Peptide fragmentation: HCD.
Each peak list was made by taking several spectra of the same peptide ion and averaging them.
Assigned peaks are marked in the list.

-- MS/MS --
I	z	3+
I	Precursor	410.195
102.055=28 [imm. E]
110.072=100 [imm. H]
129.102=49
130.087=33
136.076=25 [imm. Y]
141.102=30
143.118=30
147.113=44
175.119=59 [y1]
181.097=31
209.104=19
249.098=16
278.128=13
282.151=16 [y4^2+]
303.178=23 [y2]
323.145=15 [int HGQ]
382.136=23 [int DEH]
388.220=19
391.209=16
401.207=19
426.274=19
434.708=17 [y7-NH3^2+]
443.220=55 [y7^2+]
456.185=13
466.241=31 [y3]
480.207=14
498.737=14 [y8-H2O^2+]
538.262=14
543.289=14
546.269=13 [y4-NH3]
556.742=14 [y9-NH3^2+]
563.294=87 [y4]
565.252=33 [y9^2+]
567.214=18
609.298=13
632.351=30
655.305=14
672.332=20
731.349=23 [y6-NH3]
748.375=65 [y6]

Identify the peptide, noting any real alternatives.
VDEHGQPYQR
Conf.: near certain, 99%

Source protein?
Pyridoxine/pyridoxamine 5'-phosphate oxidase (pdxH, P0AFI7), residues 58 to 67.

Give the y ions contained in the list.
y1, y2, y3, y4, y6, y7 and y9.

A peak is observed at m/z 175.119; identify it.
For m/z 175.119, the assignment is y1: the last residue (R), charge 1+.

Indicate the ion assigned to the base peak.
Ion imm. H is the peak at m/z 110.072: the immonium ion of histidine.